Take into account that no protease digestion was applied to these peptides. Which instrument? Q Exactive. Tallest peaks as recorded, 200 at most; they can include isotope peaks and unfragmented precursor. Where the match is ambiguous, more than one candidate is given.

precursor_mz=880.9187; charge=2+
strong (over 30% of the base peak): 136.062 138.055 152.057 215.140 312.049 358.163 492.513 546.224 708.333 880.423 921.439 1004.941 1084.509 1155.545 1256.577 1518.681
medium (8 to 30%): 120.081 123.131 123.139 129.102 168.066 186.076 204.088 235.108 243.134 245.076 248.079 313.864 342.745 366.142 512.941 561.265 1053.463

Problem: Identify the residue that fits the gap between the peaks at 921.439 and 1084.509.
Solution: They sit 163.070 apart, and that matches tyrosine (Y) (residue mass 163.063).

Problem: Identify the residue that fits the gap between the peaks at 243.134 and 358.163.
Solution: The peaks are 115.029 apart, matching aspartate (D) with residue mass 115.027.

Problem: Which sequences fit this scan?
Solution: IEDFTAYGGVFGNKQD
Reliability: 99%

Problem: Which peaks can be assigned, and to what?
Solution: 120.081 = immonium F, 215.140 = a2, 235.108 = internal AY, 243.134 = b2, 245.076 = y2-17, 358.163 = b3, 561.265 = y5, 708.333 = y6, 921.439 = y9, 1084.509 = y10, 1155.545 = y11, 1256.577 = y12, 1518.681 = y14

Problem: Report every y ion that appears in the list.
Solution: y5, y6, y9, y10, y11, y12 and y14.

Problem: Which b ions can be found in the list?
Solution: b2 and b3.

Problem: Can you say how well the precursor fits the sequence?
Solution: Theoretical m/z 880.9099; mass error +9.9 ppm.

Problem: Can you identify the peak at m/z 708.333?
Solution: The signal at m/z 708.333 corresponds to y6, namely the last 6 residues (FGNKQD), charge 1+.